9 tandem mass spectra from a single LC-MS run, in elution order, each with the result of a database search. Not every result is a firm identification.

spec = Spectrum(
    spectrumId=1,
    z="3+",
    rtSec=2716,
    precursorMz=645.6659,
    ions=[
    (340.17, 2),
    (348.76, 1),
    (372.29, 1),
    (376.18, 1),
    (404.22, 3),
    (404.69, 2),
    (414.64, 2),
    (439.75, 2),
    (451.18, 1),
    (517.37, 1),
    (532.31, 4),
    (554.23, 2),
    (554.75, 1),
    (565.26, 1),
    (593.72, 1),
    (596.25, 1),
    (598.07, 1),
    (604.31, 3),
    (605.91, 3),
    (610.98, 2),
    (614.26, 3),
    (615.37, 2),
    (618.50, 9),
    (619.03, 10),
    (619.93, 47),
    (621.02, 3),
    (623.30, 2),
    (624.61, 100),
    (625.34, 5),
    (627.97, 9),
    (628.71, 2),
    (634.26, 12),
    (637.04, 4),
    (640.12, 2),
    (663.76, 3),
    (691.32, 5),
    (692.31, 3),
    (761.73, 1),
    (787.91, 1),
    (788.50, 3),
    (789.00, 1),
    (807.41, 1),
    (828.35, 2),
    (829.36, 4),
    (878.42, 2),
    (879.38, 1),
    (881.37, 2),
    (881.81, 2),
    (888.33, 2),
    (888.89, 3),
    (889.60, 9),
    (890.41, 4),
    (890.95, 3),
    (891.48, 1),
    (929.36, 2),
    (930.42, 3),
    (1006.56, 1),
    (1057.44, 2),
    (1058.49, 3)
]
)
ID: [TMTpro]-VQM[Oxidation]QAQTHSSGVWR
P(correct): 99%
Annotation: 404.22 = b1, 414.64 = y7^2+, 532.31 = b2, 604.31 = y5, 619.93 = y11-H2O^2+, 628.71 = y11^2+, 691.32 = y6, 692.31 = y6 isotope, 828.35 = y7, 929.36 = y8

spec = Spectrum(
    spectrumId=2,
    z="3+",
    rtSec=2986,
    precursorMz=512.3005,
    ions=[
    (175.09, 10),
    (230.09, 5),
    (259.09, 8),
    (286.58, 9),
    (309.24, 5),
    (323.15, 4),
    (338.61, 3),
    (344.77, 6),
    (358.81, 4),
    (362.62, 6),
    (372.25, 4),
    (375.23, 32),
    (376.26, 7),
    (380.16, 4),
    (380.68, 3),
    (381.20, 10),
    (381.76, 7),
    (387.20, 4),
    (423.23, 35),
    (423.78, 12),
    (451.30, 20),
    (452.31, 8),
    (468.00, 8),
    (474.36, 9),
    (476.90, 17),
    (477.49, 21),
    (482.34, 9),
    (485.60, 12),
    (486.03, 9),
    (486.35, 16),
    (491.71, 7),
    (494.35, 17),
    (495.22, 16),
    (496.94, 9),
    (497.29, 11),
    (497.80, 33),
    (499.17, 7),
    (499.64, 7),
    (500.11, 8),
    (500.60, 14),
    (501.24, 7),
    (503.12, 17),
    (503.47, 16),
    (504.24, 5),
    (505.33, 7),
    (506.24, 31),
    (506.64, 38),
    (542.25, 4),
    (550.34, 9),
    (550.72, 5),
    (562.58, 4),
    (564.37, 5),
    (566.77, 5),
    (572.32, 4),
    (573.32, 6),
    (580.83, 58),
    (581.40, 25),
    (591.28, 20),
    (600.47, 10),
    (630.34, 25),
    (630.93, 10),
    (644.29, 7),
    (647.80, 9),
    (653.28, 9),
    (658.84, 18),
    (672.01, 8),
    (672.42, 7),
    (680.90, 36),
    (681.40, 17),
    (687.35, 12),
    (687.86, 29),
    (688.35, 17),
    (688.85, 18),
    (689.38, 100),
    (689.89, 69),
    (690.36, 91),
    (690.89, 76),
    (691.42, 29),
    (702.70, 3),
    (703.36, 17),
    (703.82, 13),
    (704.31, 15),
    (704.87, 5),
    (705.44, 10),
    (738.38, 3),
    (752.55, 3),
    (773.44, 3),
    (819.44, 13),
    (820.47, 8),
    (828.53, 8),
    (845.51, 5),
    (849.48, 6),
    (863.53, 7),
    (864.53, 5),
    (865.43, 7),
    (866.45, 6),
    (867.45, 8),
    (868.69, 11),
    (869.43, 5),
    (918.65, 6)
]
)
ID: [TMTpro]-RGVVEVSEVTR
P(correct): 99%
Annotation: 175.09 = y1, 259.09 = y2-NH3, 375.23 = y3, 376.26 = y3 isotope, 423.23 = b5^2+, 506.64 = precursor-H2O^3+, 580.83 = b8^2+, 591.28 = y5, 630.34 = b9^2+, 680.90 = b10^2+, 819.44 = y7, 820.47 = y7 isotope, 845.51 = b5

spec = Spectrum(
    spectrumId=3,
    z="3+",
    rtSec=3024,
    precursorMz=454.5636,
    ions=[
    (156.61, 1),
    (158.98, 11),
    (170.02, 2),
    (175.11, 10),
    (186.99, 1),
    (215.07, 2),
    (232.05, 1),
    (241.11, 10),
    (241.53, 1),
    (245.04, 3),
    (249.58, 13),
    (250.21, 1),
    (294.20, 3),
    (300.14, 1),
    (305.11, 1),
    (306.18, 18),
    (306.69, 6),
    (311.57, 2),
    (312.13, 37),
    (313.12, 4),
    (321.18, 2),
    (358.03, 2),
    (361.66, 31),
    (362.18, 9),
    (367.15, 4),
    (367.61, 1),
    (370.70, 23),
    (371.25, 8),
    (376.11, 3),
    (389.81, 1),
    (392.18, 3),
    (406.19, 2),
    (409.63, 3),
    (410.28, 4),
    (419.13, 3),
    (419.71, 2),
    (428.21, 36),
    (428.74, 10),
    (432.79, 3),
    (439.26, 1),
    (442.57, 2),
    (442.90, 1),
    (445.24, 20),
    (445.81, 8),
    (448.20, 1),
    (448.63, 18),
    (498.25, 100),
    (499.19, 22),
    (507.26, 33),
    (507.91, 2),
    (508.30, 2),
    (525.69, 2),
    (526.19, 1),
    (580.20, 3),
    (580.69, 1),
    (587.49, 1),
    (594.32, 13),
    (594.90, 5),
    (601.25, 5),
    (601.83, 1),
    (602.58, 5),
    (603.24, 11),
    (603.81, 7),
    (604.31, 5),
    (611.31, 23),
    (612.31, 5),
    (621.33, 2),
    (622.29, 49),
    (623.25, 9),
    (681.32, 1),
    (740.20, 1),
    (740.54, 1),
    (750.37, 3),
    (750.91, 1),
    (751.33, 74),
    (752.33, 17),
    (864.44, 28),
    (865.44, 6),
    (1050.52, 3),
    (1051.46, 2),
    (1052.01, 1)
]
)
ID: [TMTpro]-SDDELWHR
P(correct): 99%
Annotation: 158.98 = imm. W, 175.11 = y1, 249.58 = y3^2+, 294.20 = y2-H2O, 306.18 = y4^2+, 312.13 = y2, 361.66 = y5-H2O^2+, 367.15 = b4-H2O^2+, 370.70 = y5^2+, 376.11 = b4^2+, 392.18 = b1, 428.21 = y6^2+, 432.79 = b5^2+, 448.63 = precursor-H2O^3+, 498.25 = y3, 499.19 = y3 isotope, 507.26 = b2, 594.32 = a3 or b7^2+, 611.31 = y4, 612.31 = y4 isotope, 622.29 = b3, 623.25 = b3 isotope, 751.33 = b4, 752.33 = b4 isotope, 864.44 = b5, 865.44 = b5 isotope, 1050.52 = b6, 1051.46 = b6 isotope

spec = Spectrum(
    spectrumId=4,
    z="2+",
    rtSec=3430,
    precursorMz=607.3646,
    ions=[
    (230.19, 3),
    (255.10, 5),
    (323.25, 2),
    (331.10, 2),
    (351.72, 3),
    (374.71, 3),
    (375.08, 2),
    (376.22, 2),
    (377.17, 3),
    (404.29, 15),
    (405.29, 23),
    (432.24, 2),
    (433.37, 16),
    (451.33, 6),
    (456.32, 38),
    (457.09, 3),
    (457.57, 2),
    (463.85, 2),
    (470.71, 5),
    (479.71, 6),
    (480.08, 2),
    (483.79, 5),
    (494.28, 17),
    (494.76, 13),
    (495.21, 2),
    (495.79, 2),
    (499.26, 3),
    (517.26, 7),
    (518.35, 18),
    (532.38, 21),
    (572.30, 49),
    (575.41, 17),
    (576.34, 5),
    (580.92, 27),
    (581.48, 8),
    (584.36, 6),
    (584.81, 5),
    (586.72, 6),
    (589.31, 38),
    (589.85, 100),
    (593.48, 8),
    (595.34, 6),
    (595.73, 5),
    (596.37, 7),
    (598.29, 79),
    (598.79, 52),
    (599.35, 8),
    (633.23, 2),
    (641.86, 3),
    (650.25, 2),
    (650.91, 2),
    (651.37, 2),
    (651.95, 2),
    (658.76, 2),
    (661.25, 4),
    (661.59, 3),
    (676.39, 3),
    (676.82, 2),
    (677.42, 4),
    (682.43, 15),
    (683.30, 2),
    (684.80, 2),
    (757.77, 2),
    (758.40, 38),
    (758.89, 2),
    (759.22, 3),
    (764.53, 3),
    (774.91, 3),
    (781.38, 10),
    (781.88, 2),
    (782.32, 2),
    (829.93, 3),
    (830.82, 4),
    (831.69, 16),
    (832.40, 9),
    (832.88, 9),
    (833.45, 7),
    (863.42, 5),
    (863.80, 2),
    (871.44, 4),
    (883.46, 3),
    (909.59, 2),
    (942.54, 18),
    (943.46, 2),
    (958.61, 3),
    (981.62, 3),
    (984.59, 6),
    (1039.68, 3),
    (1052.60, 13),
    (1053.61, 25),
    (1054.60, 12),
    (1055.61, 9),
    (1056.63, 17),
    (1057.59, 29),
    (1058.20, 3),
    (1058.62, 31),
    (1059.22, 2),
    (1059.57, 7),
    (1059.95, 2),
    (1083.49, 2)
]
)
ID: [TMTpro]-QVPELAPR
P(correct): 99%
Annotation: 405.29 = a1, 433.37 = b1, 456.32 = y4, 532.38 = b2, 598.29 = precursor-H2O^2+, 682.43 = y6, 683.30 = y6 isotope, 758.40 = b4, 764.53 = y7-NH3, 781.38 = y7, 942.54 = b6, 943.46 = b6 isotope, 1039.68 = b7

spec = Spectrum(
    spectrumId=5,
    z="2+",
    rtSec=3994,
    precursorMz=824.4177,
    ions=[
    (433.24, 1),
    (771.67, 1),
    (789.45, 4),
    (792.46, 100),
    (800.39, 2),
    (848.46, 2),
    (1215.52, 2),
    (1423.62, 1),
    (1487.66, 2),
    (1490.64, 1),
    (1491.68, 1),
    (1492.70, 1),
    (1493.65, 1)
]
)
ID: [TMTpro]-QYGM[Oxidation]PWYAGVR
P(correct): 60%
Annotation: 433.24 = b1, 800.39 = b4

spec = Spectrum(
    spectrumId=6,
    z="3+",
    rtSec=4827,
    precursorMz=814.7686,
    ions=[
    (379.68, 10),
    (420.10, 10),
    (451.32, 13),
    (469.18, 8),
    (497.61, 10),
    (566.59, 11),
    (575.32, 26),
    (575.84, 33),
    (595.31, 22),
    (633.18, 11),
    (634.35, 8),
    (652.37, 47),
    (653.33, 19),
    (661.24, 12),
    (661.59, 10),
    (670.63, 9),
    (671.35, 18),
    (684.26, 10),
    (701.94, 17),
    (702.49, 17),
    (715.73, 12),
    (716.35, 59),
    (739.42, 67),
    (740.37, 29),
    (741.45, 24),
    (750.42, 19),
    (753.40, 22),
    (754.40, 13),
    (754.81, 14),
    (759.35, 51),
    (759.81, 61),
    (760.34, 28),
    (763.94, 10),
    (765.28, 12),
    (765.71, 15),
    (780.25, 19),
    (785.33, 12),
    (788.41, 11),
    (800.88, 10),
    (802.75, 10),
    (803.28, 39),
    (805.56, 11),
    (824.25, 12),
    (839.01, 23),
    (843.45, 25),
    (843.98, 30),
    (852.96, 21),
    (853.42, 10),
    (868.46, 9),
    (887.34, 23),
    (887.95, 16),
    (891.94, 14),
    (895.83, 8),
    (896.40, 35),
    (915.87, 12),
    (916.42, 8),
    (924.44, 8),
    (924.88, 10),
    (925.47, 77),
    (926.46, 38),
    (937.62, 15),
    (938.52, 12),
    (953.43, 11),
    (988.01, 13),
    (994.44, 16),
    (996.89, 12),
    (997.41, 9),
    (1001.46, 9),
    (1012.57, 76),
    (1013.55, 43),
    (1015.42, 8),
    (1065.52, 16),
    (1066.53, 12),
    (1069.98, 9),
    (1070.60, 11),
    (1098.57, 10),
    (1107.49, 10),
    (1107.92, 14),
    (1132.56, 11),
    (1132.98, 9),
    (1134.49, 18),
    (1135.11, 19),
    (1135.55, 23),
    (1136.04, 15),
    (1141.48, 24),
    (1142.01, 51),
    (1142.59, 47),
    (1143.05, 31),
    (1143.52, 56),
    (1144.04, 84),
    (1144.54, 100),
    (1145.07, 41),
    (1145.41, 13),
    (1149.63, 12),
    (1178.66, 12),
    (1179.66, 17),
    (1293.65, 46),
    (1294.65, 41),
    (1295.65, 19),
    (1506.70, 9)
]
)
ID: [TMTpro]-DLQYIGALDHSWSGGSK[TMTpro]
P(correct): 99%
Annotation: 451.32 = y1, 469.18 = b5^2+, 575.32 = y8^2+, 595.31 = y3, 652.37 = y4, 653.33 = y4 isotope, 716.35 = b10^2+, 739.42 = y5, 740.37 = y5 isotope, 750.42 = b11-H2O^2+, 753.40 = y12^2+, 759.81 = b11^2+, 891.94 = y14^2+, 896.40 = b13^2+, 924.44 = b14^2+, 925.47 = y6, 926.46 = y6 isotope, 953.43 = b15^2+, 994.44 = b6 or y7-H2O, 1012.57 = y7, 1013.55 = y7 isotope, 1065.52 = b7, 1066.53 = b7 isotope, 1132.56 = y8-NH3, 1149.63 = y8, 1178.66 = b8, 1293.65 = b9, 1294.65 = b9 isotope

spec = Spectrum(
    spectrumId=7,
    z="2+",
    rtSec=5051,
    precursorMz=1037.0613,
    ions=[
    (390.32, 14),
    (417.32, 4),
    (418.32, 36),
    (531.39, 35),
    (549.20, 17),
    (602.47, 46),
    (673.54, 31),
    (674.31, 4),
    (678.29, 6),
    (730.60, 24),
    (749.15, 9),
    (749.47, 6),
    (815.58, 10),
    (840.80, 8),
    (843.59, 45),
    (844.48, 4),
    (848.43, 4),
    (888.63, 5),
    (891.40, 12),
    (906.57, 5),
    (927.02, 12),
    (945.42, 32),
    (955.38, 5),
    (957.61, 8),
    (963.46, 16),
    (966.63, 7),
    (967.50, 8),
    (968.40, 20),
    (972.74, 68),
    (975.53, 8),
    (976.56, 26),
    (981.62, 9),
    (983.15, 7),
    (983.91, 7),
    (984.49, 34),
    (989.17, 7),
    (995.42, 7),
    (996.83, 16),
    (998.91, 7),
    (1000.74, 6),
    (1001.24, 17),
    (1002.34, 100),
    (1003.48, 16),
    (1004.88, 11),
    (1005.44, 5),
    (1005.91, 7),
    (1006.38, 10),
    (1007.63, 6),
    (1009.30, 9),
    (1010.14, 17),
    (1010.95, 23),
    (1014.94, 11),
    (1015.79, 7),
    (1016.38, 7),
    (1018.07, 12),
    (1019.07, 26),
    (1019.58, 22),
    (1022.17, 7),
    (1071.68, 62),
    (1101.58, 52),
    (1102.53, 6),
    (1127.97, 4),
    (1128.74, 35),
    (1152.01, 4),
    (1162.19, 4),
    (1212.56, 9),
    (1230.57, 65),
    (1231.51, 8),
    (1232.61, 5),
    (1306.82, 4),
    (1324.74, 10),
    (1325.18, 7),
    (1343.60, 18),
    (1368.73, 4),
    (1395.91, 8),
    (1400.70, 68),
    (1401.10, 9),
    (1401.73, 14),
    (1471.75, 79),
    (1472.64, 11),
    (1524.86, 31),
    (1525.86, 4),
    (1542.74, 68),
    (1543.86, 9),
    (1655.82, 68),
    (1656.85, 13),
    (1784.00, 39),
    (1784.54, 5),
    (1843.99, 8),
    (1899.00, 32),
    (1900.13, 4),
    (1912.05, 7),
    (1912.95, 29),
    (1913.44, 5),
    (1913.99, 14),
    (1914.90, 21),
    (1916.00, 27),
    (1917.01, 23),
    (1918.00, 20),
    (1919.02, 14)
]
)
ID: [TMTpro]-LLAAGIEVGPVAESGDDR
P(correct): 99%
Annotation: 390.32 = a1, 418.32 = b1, 531.39 = b2, 549.20 = y5, 602.47 = b3, 673.54 = b4, 678.29 = y6, 730.60 = b5, 749.47 = y7, 815.58 = a6, 843.59 = b6, 844.48 = b6 isotope, 848.43 = y8, 945.42 = y9, 972.74 = b7, 1002.34 = y10, 1003.48 = y10 isotope, 1071.68 = b8, 1101.58 = y11, 1102.53 = y11 isotope, 1128.74 = b9, 1212.56 = y12-H2O, 1230.57 = y12, 1231.51 = y12 isotope, 1306.82 = b11-H2O, 1324.74 = b11, 1343.60 = y13, 1395.91 = b12, 1400.70 = y14, 1471.75 = y15, 1472.64 = y15 isotope, 1524.86 = b13, 1525.86 = b13 isotope, 1542.74 = y16, 1543.86 = y16 isotope, 1655.82 = y17, 1656.85 = y17 isotope, 1784.00 = b16, 1899.00 = b17, 1900.13 = b17 isotope

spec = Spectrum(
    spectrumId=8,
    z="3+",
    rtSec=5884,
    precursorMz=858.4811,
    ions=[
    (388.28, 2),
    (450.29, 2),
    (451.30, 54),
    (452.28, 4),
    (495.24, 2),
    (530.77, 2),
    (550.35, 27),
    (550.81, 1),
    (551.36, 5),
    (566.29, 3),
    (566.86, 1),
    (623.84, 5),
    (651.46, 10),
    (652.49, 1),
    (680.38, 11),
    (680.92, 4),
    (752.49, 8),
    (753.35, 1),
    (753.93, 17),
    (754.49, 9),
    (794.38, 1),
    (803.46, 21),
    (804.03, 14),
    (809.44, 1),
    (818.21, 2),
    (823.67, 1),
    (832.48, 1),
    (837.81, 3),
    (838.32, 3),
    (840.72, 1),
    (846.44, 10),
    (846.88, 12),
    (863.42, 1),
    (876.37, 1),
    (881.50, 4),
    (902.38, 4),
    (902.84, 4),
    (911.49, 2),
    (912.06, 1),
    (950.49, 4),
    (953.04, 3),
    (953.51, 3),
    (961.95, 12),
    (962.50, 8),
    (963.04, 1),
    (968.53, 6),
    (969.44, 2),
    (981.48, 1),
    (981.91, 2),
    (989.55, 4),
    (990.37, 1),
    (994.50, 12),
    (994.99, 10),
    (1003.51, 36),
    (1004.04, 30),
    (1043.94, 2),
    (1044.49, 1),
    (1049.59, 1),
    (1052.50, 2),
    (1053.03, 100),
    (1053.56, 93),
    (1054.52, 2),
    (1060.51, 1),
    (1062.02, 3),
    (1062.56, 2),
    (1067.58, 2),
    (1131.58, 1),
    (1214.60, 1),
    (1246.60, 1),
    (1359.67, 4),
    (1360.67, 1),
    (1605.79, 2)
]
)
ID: [TMTpro]-GLSNAEIAADLFVSETTVK[TMTpro]
P(correct): 99%
Annotation: 451.30 = y1, 452.28 = y1 isotope, 495.24 = b7^2+, 530.77 = b8^2+, 550.35 = y2, 566.29 = b9^2+, 623.84 = b10^2+, 651.46 = y3, 652.49 = y3 isotope, 680.38 = b11^2+, 752.49 = y4, 753.35 = y4 isotope, 753.93 = b12^2+, 803.46 = b13^2+, 846.88 = b14^2+, 881.50 = y5, 902.38 = b15-H2O^2+, 950.49 = y6-H2O, 953.04 = b16-H2O^2+, 961.95 = b16^2+, 968.53 = y6, 969.44 = y6 isotope, 989.55 = b7, 990.37 = b7 isotope, 1003.51 = b17-H2O^2+, 1053.03 = b18-H2O^2+, 1062.02 = b18^2+, 1067.58 = y7, 1131.58 = b9, 1246.60 = b10, 1359.67 = b11, 1360.67 = b11 isotope

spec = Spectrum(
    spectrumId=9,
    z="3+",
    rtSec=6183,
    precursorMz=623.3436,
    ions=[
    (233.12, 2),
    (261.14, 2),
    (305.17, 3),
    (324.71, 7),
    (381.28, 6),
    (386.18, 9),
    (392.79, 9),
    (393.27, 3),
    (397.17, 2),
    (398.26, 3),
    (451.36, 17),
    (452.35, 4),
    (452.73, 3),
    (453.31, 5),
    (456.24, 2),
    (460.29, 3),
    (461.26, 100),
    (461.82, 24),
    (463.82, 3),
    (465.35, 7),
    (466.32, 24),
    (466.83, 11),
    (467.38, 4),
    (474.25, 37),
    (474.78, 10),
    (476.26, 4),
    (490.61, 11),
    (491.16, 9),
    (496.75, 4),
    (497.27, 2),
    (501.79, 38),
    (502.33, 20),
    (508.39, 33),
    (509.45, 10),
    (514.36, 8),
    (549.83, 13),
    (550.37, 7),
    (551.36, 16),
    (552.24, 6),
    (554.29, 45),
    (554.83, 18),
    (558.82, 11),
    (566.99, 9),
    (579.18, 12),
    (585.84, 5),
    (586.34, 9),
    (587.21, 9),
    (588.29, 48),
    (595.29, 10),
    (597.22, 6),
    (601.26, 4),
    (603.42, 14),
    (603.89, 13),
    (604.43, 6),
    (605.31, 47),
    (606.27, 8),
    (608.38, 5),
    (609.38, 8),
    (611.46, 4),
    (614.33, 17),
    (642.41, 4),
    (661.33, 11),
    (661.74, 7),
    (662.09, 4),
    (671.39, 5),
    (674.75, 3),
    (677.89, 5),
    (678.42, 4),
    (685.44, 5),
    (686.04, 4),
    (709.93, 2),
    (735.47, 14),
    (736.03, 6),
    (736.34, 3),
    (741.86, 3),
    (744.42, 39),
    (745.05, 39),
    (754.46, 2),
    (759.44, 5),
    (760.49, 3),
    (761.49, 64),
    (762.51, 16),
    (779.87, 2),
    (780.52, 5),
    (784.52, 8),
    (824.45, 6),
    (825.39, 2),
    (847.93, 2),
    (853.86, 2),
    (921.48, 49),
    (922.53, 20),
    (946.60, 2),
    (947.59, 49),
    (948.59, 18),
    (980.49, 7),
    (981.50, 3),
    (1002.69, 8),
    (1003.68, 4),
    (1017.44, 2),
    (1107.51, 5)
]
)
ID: [TMTpro]-VFPIWPYFQPNR
P(correct): 99%
Annotation: 386.18 = y3, 461.26 = y7^2+, 514.36 = y4, 551.36 = b2, 552.24 = b2 isotope, 554.29 = y8^2+, 595.29 = b7-H2O^2+, 661.33 = y5, 761.49 = b4, 762.51 = b4 isotope, 824.45 = y6, 825.39 = y6 isotope, 921.48 = y7, 922.53 = y7 isotope, 947.59 = b5, 948.59 = b5 isotope, 1107.51 = y8

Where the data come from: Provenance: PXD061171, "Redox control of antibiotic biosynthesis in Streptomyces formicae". Derived from Streptomyces formicae. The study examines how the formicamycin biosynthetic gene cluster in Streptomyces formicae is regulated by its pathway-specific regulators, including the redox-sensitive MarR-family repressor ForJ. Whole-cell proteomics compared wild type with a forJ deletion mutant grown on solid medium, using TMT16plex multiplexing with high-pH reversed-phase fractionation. The enzyme used for digestion was trypsin. The spectra come from Orbitrap Eclipse, and fragmentation was by CID. Fragment masses are of low resolution, good to about 0.5 m/z.